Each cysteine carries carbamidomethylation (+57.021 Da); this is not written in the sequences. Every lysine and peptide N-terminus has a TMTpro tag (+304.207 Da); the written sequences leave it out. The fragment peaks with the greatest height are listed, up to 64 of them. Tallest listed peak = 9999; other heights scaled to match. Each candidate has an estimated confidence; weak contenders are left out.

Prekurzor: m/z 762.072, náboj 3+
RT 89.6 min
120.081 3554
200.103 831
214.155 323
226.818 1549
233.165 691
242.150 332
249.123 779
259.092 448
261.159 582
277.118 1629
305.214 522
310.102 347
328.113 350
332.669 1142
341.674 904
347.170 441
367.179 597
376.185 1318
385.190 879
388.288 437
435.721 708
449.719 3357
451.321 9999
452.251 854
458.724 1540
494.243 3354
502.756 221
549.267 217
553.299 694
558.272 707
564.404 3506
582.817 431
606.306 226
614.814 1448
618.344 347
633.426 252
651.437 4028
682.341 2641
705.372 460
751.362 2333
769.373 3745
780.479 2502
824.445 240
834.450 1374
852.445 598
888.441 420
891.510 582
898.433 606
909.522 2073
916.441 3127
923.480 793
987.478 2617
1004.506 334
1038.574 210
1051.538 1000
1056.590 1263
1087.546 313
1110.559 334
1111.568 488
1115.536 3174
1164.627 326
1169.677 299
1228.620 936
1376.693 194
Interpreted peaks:
m/z 451.321: y1
m/z 564.404: y2
m/z 651.437: y3
m/z 780.479: y4
m/z 909.522: y5
m/z 1056.590: y6
m/z 1169.677: y7
m/z 452.251: b1
m/z 553.299: b2
m/z 682.341: b3
m/z 769.373: b4
m/z 916.441: b5
m/z 987.478: b6
m/z 1115.536: b7
m/z 1228.620: b8
m/z 633.426: y3-H2O
m/z 891.510: y5-H2O
m/z 1038.574: y6-H2O
m/z 618.344: b3-CH4SO
m/z 705.372: b4-CH4SO
m/z 751.362: b4-H2O
m/z 852.445: b5-CH4SO
m/z 898.433: b5-H2O
m/z 923.480: b6-CH4SO
m/z 1051.538: b7-CH4SO
m/z 1164.627: b8-CH4SO
m/z 888.441: a5
m/z 1087.546: a7
m/z 200.103: int. AQ
m/z 214.155: int. QL-CO
m/z 233.165: int. LF-CO
m/z 242.150: int. QL
m/z 249.123: int. FE-CO
m/z 259.092: int. EE
m/z 261.159: int. LF
m/z 277.118: int. FE
m/z 347.170: int. FAQ
m/z 120.081: imm(F)
m/z 305.214: intact tag
Peptide: M(ox)TESFAQLFEESLK
Probability: 0.99
Next best: none close
Formula: C90[13C]14H164N18[15N]4O32S
Calculated monoisotopic mass: 2283.1954 Da
Bonds covered: 13 of 13
Observed mass: 2283.194 Da
Residues whose order the peaks leave open: none

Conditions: Digestion enzyme: trypsin. Instrument: Orbitrap Fusion Lumos.